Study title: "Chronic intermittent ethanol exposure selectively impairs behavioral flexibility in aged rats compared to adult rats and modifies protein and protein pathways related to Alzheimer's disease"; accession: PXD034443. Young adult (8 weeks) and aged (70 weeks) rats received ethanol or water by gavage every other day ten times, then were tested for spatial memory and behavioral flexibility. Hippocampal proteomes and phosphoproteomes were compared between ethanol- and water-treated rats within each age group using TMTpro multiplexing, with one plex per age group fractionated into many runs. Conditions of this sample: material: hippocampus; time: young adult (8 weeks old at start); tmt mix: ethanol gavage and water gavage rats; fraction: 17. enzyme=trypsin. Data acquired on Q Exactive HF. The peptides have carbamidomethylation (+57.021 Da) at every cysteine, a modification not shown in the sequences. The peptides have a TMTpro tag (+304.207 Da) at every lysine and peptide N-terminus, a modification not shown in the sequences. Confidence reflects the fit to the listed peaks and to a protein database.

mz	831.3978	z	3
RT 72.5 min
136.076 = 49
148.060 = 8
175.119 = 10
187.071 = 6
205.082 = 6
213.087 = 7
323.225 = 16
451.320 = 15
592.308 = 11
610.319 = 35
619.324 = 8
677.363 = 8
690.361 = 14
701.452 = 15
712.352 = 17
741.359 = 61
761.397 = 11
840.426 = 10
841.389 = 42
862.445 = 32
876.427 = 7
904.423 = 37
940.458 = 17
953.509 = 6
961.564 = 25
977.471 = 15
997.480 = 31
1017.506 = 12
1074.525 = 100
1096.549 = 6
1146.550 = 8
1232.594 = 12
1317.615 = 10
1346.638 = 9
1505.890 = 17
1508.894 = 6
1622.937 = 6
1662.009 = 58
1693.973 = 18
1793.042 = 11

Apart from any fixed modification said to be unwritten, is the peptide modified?
Reportable modification: yes; oxidation on M3.

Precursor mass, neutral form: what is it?
Neutral mass = 3 × (m/z − 1.00728) = 2491.172 Da.

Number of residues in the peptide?
A total of 20 residues.

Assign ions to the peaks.
175.12 = y1, 619.32 = y5, 690.36 = y6, 761.40 = y7, 862.45 = y8, 977.47 = y9, 1074.53 = y10, 1232.59 = y12, 1346.64 = y13, 610.32 = b3, 741.36 = b4, 904.42 = b5, 1017.51 = b6, 1146.55 = b7, 1317.62 = b9, 592.31 = b3-H2O, 677.36 = b4-CH4SO, 840.43 = b5-CH4SO, 953.51 = b6-CH4SO, 876.43 = a5, 213.09 = PD internal, 136.08 = imm Y

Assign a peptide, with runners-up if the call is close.
ASM[Oxidation]MYLENGTPDTAAMALER
Conf.: confident

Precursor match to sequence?
A theoretical m/z of 831.3979 puts the error at -0.1 ppm.

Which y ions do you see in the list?
y1, y5, y6, y7, y8, y9, y10, y12 and y13.

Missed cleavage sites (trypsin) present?
None.